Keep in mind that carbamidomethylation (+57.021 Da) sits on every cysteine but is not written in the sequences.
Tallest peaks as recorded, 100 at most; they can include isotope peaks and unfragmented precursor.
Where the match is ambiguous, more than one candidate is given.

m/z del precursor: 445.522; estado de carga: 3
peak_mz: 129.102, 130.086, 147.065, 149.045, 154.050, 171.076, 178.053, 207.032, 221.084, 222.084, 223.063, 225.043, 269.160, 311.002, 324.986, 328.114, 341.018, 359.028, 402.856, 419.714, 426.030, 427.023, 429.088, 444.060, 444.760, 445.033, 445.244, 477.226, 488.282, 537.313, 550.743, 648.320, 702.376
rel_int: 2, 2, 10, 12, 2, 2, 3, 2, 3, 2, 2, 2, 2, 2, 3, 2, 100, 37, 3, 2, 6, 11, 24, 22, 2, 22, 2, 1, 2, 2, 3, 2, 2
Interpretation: SM(+15.99)M(+15.99)DWDAYRK - fairly confident
PTMs: oxidation on M2 and oxidation on M3 | Elemental formula: C56H83N15O19S2 | Calculated monoisotopic mass: 1333.5431 Da | Matched intensity: 5% | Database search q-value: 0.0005 | Residues the ladder does not order: S1-M2, W5-D6, A7-K10
Fragment matches:
y4 537.313
y4^2 269.160
y6^2 +WD 419.714
y7^2 +D 477.226
y8^2 +M(+15.99) 550.743
y1-H2O 129.102
y1-NH3 130.086
b2-CH4SO 171.076

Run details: The protease used was trypsin. For these measurements the instrument was Orbitrap Astral.